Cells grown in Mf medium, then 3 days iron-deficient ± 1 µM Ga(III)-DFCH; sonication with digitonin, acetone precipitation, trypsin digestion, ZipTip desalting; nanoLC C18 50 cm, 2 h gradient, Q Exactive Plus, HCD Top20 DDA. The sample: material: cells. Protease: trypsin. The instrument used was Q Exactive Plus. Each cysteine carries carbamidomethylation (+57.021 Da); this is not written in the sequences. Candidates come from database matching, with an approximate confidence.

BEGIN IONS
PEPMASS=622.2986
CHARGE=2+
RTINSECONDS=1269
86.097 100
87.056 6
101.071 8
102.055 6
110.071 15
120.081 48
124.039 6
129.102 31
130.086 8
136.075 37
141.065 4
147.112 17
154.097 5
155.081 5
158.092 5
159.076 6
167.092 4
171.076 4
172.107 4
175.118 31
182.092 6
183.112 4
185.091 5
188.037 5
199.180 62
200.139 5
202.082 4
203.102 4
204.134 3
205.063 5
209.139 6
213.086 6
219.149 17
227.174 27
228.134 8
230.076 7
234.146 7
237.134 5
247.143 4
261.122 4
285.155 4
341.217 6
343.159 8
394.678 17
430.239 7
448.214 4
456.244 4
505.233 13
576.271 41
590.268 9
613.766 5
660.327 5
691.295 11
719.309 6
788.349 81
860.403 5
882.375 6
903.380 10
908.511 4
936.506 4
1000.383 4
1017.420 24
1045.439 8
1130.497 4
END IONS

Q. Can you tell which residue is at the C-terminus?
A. Arginine [R].

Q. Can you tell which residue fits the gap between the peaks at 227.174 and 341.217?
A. The observed gap, 114.043, agrees with the residue mass of asparagine (N), 114.043.

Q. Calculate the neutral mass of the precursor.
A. Multiplying (m/z − 1.00728) by 2 gives a neutral mass of 1242.583 Da.

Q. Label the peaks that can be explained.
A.
L/I immonium: 86.097
N immonium: 87.056
internal-SA-H2O: 141.065
y1-NH3: 158.092
internal-SA: 159.076
y1: 175.118
internal-DP-CO: 185.091
a2: 199.180
internal-LN-CO: 200.139
internal-ND-CO: 202.082
internal-DP: 213.086
b2: 227.174
internal-LN: 228.134
internal-ND: 230.076
b3: 341.217
internal-LND: 343.159
y8²⁺: 394.678
y4: 448.214
b4: 456.244
y5: 505.233
y6: 576.271
y7: 691.295
y8: 788.349
y9: 903.380
y10-NH3: 1000.383
y10: 1017.420
y11: 1130.497

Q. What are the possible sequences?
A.
- ILNDPDAGSADR 99%

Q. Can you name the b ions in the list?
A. b2, b3 and b4.

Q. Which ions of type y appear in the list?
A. y1, y4, y5, y6, y7, y8, y9, y10 and y11.

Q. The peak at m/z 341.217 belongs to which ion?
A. mz=341.217; ion=b3; description=the first 3 residues (ILN), charge 1+